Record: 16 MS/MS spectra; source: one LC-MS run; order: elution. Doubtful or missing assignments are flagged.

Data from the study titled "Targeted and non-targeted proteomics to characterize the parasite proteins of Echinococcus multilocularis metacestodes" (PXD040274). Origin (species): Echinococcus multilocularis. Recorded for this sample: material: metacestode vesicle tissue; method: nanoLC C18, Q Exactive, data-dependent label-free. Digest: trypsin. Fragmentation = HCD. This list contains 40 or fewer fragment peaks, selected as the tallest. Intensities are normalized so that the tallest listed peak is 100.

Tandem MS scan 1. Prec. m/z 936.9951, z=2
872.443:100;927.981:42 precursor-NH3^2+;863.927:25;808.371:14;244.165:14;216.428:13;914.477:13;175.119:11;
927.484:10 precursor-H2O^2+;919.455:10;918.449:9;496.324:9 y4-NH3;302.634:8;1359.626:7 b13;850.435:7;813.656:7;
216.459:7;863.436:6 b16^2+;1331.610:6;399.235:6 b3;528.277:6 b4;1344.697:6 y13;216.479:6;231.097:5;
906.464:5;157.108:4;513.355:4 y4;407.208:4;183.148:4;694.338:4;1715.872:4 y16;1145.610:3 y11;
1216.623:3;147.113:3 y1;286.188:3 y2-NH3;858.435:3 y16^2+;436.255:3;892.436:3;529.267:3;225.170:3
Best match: RLEEQAAQSGGMTPIRK at M+1
Chance of being right: 90%
Other candidates: -

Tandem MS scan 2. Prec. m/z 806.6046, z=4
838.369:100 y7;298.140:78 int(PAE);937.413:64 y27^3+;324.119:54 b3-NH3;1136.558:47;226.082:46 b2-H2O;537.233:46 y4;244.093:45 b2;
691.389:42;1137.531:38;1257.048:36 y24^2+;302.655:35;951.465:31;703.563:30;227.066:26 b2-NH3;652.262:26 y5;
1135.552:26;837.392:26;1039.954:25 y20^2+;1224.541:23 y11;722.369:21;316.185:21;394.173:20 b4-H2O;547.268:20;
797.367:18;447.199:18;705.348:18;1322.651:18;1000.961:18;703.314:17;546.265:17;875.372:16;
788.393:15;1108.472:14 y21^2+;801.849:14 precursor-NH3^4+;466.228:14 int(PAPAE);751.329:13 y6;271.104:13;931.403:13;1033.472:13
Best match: QDPAPAEPAEHGSGSHGEDKSGELSVDTC[Carbamidomethyl]EK at M+2
Chance of being right: 90%
Other candidates: -

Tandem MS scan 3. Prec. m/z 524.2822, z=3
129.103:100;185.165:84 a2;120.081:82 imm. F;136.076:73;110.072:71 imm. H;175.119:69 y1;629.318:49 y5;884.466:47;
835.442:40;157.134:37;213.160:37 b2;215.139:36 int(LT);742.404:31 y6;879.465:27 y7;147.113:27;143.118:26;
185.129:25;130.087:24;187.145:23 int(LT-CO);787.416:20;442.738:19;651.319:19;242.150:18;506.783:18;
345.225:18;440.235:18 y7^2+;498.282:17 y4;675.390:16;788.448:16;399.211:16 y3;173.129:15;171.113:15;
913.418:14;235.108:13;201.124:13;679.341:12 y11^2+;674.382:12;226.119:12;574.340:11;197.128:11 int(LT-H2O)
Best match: VLTTFEHIMVSHR at M+1
Chance of being right: 99%
Other candidates: -

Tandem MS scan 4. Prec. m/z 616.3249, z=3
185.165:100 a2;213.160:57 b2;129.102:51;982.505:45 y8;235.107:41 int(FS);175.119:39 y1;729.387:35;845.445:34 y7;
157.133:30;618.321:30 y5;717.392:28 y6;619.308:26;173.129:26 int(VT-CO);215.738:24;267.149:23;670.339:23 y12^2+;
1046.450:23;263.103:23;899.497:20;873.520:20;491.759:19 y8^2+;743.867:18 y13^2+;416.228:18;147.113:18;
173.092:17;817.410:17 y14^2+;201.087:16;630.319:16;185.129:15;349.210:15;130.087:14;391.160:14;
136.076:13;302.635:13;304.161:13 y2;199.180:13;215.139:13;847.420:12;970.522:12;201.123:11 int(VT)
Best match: VLFFSNGVHQVTVNER at M+1
Chance of being right: 99%
Other candidates: -

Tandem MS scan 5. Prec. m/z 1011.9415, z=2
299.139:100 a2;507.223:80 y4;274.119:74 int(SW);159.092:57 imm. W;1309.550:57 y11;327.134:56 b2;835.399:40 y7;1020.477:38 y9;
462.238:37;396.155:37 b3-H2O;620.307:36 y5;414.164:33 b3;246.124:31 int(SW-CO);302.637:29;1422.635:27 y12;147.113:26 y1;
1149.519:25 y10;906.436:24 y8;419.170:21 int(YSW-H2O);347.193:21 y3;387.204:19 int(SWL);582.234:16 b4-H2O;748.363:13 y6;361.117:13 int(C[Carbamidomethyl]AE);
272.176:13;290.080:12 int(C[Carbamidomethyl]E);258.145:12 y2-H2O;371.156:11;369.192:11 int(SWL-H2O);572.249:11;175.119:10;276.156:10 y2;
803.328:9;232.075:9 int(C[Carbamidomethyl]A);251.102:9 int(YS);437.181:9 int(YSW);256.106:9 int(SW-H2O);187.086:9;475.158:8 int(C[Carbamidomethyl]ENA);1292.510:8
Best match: YYSWLC[Carbamidomethyl]ENASQIC[Carbamidomethyl]AEK at M+1
Chance of being right: 99%
Other candidates: -

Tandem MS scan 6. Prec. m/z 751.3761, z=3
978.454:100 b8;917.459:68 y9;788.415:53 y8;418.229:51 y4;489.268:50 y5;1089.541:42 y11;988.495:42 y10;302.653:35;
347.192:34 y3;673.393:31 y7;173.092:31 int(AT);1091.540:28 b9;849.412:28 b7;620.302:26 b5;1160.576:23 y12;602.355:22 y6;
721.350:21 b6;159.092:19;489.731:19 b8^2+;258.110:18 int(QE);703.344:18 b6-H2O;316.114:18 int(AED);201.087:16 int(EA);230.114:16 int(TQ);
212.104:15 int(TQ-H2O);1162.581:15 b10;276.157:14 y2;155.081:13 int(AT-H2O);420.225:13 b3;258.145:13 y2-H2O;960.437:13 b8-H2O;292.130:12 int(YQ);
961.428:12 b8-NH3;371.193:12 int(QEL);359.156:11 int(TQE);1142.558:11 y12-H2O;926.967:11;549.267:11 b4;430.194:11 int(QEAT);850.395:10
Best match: KYQEATQELATAEDALAAAEK at M+1
Chance of being right: 99%
Other candidates: -

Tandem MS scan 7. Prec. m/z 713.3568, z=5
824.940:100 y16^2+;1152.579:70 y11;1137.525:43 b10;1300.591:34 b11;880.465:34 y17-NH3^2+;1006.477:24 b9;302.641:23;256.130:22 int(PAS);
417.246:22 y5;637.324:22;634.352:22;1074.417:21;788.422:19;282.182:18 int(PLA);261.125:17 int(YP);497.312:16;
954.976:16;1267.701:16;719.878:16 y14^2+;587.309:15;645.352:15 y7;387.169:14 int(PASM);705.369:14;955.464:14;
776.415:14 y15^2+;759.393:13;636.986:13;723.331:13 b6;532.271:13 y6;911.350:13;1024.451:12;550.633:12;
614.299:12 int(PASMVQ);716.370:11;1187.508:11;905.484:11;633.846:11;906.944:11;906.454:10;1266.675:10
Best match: IIEDDHPSVMYPASMVQPLASKPSWHLDGAAAK at M+1
Chance of being right: 90%
Other candidates: -

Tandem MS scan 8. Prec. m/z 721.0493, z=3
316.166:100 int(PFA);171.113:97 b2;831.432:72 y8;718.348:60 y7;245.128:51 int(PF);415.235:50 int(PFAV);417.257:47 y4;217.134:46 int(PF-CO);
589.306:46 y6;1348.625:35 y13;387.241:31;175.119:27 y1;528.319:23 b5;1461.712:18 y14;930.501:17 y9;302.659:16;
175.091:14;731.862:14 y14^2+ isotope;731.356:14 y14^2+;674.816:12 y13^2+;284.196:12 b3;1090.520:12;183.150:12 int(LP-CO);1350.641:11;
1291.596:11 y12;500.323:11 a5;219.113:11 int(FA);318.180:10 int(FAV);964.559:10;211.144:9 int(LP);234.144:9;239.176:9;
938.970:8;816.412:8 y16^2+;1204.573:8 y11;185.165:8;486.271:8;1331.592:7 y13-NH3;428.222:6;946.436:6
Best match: AVLPFAVIGSNC[Carbamidomethyl]VIEGDGGKR at M+2
Chance of being right: 99%
Other candidates: -

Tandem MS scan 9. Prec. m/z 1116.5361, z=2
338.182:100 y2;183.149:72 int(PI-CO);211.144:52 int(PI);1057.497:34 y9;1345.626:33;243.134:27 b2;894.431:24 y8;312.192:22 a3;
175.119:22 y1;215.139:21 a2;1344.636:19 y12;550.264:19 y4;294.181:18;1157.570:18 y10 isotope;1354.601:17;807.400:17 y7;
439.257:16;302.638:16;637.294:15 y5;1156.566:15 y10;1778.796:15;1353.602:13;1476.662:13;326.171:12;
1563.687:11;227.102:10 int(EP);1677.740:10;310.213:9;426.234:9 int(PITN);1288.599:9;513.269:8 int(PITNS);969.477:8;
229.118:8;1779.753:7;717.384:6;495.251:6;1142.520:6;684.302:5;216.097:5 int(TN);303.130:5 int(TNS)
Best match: IEPITNSMGMVYSGLSPDYR at M+2
Chance of being right: 65%
Other candidates: IEPITN[Deamidated]SMGMVYSGLSPDYR at M+1 (35%)
A deamidated peptide is hard to tell from a heavier isotope of the unmodified one.

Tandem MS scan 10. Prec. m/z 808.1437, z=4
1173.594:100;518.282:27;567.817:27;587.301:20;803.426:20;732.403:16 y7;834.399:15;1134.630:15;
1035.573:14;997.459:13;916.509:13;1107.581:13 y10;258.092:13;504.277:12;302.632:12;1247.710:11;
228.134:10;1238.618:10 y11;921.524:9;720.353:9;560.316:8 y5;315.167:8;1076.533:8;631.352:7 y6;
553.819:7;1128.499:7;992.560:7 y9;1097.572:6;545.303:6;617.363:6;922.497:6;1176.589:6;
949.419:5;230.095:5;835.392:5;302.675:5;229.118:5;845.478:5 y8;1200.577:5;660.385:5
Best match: ISINVVEFEKDDDSNFHMDFITAASNLR at M+2
Chance of being right: 85%
Other candidates: -

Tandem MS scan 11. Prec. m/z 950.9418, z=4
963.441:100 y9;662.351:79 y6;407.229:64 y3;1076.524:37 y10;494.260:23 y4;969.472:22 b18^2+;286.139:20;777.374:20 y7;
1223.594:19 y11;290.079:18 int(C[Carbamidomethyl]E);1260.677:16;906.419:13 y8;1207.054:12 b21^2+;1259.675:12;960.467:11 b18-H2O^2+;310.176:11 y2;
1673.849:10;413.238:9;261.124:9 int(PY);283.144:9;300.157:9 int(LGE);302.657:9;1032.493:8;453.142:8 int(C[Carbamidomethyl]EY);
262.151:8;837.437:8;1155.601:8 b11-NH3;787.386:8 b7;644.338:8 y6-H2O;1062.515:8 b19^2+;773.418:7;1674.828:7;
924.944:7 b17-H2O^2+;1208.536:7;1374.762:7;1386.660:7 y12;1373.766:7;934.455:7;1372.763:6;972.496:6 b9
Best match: VLDTDKDGKISSDEYLSAWC[Carbamidomethyl]EYFLGEDPASPYK at M+2
Chance of being right: 90%
Other candidates: -

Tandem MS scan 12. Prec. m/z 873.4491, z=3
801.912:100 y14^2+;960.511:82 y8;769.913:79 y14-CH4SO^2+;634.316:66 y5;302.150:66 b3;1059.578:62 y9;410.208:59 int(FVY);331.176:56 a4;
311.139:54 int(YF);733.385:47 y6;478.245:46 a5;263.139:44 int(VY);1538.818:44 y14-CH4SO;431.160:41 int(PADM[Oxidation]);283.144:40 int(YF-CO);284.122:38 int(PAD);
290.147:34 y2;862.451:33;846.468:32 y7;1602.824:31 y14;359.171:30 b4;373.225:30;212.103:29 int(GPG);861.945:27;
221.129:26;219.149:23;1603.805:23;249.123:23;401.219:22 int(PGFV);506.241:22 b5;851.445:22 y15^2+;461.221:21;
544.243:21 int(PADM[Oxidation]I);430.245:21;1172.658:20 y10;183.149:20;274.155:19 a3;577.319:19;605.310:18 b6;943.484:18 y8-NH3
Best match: FGPGFVYFVPADM[Oxidation]IVNLVSKEDR at M+2
Chance of being right: 99%
Other candidates: -

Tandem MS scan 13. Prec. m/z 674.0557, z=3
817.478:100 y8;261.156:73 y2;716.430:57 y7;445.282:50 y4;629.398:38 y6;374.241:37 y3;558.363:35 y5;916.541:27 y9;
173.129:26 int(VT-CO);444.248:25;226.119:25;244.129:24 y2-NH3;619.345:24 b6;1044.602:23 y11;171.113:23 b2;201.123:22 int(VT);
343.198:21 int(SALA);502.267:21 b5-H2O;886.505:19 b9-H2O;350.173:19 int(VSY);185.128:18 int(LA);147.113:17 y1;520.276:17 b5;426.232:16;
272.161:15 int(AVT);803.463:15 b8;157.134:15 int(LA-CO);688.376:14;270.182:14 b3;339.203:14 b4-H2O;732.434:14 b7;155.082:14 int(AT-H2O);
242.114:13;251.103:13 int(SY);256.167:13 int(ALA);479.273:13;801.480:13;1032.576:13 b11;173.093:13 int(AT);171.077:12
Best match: LGVSYVLATAGAVTSALAINK at M+1
Chance of being right: 99%
Other candidates: -

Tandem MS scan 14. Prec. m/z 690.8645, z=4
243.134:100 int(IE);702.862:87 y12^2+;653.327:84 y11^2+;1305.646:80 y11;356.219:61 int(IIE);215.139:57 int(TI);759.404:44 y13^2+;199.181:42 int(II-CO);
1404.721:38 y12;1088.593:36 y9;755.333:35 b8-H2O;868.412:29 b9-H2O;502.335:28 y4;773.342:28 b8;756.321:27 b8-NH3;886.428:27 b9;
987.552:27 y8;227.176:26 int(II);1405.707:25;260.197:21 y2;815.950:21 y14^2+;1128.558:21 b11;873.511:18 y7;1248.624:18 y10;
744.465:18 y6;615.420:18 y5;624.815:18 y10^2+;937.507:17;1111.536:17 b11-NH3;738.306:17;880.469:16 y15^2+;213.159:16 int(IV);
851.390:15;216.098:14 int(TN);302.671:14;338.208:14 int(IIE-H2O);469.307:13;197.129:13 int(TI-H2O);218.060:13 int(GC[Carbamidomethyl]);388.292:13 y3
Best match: GVGTNENTIIEIIVGC[Carbamidomethyl]TNEEINKLK at M+2
Chance of being right: 99%
Other candidates: -

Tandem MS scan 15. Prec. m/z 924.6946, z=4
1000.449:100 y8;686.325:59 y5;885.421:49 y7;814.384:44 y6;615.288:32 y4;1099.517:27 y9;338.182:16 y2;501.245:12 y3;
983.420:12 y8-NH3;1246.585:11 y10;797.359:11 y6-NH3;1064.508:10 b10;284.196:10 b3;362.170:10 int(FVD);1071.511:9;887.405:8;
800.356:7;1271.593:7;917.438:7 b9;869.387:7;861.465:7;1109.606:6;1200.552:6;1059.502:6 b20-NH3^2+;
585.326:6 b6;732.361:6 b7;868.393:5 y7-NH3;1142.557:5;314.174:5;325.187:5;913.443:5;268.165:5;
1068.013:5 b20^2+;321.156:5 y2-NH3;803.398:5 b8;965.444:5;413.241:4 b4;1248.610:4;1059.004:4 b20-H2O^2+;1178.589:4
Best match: VLAETAM[Oxidation]ANFLASDFEHISALAEFVDAQANYYR at M+2
Chance of being right: 99%
Other candidates: -

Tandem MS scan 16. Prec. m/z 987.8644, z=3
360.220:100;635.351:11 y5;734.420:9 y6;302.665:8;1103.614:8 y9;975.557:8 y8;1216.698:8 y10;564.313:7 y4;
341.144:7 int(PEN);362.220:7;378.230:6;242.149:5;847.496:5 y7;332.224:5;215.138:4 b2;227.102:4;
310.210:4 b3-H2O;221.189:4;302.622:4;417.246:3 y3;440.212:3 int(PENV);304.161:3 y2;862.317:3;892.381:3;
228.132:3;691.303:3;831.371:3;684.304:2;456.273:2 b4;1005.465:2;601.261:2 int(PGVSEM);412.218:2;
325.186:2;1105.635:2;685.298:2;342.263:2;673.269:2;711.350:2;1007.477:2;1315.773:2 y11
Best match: LTIQPGVSEMTFPENVIQQLVAFIER at M+2
Chance of being right: 85%
Other candidates: -